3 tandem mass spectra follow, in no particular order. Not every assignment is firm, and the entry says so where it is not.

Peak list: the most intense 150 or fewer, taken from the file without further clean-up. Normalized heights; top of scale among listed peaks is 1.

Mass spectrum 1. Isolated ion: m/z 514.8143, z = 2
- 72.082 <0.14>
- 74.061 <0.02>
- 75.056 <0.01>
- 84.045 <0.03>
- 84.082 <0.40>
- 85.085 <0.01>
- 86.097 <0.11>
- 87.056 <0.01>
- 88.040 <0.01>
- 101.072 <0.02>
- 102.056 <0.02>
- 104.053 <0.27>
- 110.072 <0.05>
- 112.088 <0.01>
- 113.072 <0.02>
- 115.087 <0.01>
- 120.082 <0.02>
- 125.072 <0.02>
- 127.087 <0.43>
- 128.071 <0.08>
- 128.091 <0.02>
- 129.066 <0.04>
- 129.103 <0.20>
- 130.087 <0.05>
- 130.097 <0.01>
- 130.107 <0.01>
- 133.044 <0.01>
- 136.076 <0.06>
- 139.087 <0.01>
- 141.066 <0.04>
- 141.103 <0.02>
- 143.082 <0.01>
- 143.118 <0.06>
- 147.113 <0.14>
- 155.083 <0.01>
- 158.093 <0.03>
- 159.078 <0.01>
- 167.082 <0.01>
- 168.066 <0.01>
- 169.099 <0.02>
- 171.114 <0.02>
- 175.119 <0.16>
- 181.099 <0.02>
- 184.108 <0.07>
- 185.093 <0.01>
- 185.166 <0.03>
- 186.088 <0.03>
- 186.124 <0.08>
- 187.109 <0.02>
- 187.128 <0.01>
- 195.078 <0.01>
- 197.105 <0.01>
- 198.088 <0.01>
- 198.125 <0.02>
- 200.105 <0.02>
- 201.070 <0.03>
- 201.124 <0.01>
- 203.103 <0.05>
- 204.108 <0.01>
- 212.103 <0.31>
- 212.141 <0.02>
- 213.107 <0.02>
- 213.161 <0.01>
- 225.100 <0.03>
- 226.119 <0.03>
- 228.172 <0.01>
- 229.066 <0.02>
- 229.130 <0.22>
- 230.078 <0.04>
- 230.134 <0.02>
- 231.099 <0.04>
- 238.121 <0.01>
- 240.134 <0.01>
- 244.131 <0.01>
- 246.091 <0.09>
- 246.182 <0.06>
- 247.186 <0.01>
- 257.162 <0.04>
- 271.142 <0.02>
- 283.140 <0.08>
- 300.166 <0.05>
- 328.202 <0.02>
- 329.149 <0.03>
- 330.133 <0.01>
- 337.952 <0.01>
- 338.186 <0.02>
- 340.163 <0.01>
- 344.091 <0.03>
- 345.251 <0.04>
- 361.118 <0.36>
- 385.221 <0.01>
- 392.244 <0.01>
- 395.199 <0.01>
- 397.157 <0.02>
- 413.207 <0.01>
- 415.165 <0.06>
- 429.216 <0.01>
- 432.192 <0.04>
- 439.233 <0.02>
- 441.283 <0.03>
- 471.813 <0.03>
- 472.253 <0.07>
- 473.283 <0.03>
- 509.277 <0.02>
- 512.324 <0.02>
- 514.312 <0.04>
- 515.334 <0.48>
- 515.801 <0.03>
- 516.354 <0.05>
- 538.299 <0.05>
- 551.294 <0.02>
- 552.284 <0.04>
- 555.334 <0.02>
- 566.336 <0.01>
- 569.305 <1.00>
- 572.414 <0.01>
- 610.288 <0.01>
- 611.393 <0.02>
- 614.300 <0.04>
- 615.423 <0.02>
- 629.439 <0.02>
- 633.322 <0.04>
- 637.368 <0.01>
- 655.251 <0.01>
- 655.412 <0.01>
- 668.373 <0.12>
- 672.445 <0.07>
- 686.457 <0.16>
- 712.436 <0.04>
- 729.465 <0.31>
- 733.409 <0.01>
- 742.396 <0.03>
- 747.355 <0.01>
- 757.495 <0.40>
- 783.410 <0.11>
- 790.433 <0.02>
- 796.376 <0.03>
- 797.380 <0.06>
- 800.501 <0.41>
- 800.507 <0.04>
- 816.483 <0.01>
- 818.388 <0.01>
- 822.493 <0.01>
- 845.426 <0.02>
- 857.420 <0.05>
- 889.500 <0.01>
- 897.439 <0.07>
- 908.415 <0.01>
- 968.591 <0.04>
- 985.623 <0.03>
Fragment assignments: none
Proposed sequence: unassigned

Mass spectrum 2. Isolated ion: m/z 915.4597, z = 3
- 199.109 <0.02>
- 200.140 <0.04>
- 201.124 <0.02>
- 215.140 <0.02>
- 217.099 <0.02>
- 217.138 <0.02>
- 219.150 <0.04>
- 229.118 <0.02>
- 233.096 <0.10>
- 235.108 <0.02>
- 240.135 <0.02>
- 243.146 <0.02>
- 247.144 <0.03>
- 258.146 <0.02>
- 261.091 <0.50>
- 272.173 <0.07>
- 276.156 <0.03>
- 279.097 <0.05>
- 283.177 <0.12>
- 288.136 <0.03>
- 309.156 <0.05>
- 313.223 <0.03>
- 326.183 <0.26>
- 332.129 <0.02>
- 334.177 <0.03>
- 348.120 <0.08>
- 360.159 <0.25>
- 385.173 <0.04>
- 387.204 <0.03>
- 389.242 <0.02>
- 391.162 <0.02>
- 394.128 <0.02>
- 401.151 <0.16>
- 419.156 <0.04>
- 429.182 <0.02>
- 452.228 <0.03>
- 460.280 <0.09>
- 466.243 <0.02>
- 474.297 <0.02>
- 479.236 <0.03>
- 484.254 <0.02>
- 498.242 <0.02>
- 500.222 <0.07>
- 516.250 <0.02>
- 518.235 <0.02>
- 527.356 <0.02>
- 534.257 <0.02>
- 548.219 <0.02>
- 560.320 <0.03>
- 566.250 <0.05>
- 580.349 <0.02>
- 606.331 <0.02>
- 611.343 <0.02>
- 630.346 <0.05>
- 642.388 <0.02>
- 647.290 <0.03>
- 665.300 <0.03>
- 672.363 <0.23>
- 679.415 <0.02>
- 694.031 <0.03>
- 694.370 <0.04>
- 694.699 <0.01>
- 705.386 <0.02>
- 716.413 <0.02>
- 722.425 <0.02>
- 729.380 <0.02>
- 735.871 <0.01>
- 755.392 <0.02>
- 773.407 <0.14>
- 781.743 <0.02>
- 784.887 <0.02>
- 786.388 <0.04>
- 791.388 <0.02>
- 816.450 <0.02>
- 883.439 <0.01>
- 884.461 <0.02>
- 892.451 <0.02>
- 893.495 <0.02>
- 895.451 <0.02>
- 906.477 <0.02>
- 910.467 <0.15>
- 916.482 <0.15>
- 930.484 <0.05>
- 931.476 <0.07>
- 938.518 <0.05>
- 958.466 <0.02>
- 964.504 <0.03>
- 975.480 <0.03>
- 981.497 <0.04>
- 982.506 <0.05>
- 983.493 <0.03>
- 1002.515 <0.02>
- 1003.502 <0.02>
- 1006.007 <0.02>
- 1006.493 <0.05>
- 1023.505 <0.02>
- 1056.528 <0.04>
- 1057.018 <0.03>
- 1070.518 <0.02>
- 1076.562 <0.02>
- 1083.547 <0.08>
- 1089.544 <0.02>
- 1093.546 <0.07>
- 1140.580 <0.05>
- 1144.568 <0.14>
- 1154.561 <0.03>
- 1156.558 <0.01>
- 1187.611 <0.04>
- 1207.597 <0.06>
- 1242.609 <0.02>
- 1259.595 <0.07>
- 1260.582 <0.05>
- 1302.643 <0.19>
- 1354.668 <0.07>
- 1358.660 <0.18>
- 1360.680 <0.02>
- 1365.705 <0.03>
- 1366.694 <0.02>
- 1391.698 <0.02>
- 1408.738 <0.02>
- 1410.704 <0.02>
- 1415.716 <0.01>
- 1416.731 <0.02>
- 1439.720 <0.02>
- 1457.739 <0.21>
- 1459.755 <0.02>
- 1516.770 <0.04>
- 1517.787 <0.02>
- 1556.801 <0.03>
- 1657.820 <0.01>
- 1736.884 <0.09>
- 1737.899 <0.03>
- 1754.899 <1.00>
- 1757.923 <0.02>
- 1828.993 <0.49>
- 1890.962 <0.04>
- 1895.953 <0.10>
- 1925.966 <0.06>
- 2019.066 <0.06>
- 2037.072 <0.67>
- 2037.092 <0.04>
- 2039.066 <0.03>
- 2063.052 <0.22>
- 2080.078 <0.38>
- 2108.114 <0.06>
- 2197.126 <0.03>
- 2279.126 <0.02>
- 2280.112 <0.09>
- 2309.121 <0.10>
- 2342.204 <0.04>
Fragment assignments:
m/z 276.156: y2 +EK
m/z 389.242: y3 +L
m/z 460.280: y4 +A
m/z 672.363: y6 +PD
m/z 773.407: y7 +T
m/z 387.204: y7(2+)
m/z 910.467: y8 +H
m/z 981.497: y9 +A
m/z 1144.568: y10 +Y
m/z 1259.595: y11 +D
m/z 1358.660: y12 +V
m/z 1457.739: y13 +V
m/z 1556.801: y14 +V
m/z 1754.899: y16 +PT
m/z 2080.078: y19 +PGK(carb)
m/z 261.091: b2 +ME
m/z 360.159: b3 +V
m/z 665.300: b6 +FSA
m/z 258.146: y2-H2O
m/z 755.392: y7-H2O
m/z 892.451: y8-H2O
m/z 1439.720: y13-H2O
m/z 1736.884: y16-H2O
m/z 983.493: y18-NH3(2+)
m/z 2063.052: y19-NH3
m/z 647.290: b6-H2O
m/z 233.096: a2
m/z 199.109: PT internal
m/z 201.124: TV internal
m/z 217.099: FS-H2O internal
m/z 219.150: VF-CO internal
m/z 229.118: EV internal
m/z 235.108: FS internal
m/z 247.144: VF internal
m/z 279.097: DY internal
m/z 326.183: PGK(carb) internal
m/z 334.177: VFS internal
m/z 385.173: TPDA internal
m/z 611.343: PTVVVD internal
m/z 982.506: y9 M+1
m/z 1737.899: y16-H2O M+1
Proposed sequence: MEVFSAPGK(carb)PTVVVDYAHTPDALEK
Match probability: 90%

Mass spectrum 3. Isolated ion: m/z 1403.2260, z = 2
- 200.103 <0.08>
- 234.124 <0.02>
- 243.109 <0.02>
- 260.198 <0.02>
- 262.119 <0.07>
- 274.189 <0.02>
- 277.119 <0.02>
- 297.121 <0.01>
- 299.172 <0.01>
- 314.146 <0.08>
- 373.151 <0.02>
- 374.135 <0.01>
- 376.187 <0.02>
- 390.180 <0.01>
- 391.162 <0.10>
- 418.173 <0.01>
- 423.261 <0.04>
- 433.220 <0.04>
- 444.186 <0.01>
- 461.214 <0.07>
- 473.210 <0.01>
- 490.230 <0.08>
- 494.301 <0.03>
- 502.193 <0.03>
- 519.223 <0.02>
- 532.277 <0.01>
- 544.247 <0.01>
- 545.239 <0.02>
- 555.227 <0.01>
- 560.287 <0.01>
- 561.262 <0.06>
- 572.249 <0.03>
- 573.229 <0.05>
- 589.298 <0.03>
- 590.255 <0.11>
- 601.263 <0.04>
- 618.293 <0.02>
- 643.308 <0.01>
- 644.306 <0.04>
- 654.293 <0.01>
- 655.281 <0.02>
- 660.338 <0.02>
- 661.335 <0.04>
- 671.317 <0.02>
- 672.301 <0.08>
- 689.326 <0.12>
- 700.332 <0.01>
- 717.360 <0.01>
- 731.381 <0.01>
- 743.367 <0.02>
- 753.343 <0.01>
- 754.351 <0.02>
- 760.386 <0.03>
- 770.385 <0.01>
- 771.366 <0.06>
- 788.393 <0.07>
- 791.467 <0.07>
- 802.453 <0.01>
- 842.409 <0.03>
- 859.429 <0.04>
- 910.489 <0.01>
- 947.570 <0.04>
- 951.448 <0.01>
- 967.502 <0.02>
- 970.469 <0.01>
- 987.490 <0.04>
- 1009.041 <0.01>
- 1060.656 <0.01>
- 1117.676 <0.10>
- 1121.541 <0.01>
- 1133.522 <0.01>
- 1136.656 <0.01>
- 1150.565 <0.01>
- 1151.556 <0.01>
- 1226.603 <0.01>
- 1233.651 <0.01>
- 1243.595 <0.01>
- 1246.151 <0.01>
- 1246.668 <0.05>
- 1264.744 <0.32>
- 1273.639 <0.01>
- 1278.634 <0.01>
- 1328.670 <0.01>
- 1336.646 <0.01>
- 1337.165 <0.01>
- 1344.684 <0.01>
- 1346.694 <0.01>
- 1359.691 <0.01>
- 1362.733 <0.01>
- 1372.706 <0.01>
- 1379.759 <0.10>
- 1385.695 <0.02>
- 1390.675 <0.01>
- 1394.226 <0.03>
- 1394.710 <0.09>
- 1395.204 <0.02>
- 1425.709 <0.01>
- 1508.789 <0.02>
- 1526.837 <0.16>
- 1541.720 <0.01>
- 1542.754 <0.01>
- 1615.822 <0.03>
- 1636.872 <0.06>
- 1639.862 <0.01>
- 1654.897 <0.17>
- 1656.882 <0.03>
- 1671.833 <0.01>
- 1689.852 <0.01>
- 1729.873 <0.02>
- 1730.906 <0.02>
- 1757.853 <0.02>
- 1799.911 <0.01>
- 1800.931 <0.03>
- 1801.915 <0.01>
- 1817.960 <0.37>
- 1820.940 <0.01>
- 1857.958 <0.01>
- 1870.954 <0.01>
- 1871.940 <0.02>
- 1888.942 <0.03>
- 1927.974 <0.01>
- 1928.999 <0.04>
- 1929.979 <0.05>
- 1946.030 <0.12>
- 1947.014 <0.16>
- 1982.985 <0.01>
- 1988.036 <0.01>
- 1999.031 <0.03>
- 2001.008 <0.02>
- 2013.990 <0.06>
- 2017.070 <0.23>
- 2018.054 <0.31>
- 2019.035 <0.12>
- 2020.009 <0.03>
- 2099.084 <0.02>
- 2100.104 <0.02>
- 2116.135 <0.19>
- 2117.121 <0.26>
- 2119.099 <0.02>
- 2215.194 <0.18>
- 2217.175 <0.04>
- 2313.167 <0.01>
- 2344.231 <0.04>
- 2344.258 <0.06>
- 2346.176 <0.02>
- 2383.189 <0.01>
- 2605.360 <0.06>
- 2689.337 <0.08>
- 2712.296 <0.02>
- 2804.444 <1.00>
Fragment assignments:
m/z 260.198: y2 +LK
m/z 423.261: y3 +Y
m/z 494.301: y4 +A
m/z 791.467: y7 +PSI
m/z 947.570: y8 +R
m/z 1060.656: y9 +L
m/z 1117.676: y10 +G
m/z 1264.744: y11 +F
m/z 1379.759: y12 +D
m/z 1526.837: y13 +F
m/z 1654.897: y14 +Q
m/z 1817.960: y15 +Y
m/z 1946.030: y16 +Q
m/z 2017.070: y17 +A
m/z 1009.041: y17(2+)
m/z 2116.135: y18 +V
m/z 2215.194: y19 +V
m/z 2344.231: y20 +E
m/z 1246.151: y21(2+) +F
m/z 2605.360: y22 +N
m/z 200.103: b2 +AQ
m/z 314.146: b3 +N
m/z 461.214: b4 +F
m/z 590.255: b5 +E
m/z 689.326: b6 +V
m/z 788.393: b7 +V
m/z 859.429: b8 +A
m/z 987.490: b9 +Q
m/z 1150.565: b10 +Y
m/z 2013.990: b17
m/z 1362.733: y12-NH3
m/z 1636.872: y14-H2O
m/z 1800.931: y15-NH3
m/z 1928.999: y16-NH3
m/z 1999.031: y17-H2O
m/z 2099.084: y18-NH3
m/z 297.121: b3-NH3
m/z 444.186: b4-NH3
m/z 572.249: b5-H2O
m/z 573.229: b5-NH3
m/z 671.317: b6-H2O
m/z 672.301: b6-NH3
m/z 770.385: b7-H2O
m/z 771.366: b7-NH3
m/z 842.409: b8-NH3
m/z 970.469: b9-NH3
m/z 1133.522: b10-NH3
m/z 433.220: a4
m/z 661.335: a6
m/z 1394.226: prec-NH3(2+)
m/z 2804.444: prec
m/z 234.124: NF-CO internal
m/z 243.109: QN internal
m/z 262.119: NF internal
m/z 277.119: FE internal
m/z 299.172: VAQ internal
m/z 373.151: NFE-H2O internal
m/z 376.187: FEV internal
m/z 390.180: QNF internal
m/z 391.162: NFE internal
m/z 490.230: NFEV internal
m/z 519.223: QNFE internal
m/z 532.277: PSIAY internal
m/z 2100.104: y18-NH3 M+1
Proposed sequence: AQNFEVVAQYQFDFGLRPSIAYLK with an M+1 precursor
Match probability: 99%

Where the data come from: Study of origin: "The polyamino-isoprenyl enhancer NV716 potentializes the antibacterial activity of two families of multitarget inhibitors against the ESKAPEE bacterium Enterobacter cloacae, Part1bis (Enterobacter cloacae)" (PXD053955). Species sampled: Enterobacter cloacae. The study tests whether the membrane-permeabilizing enhancer NV716 lets oxadiazolone (OX) and cyclipostin/cyclophostin (CyC) inhibitors act on Enterobacter cloacae. It identifies their protein targets by click-chemistry activity-based protein profiling. Cultures were treated with alkyne probes iBPyneOX or CyC32yne plus NV716, or DMSO plus NV716 as the control. Biotin-clicked proteins were enriched on streptavidin and compared by label-free quantification. Protein digestion was performed with trypsin. The instrument used was Q Exactive Plus. The peak lists were processed by MaxQuant, which moves fragments of known charge to their 1+ m/z.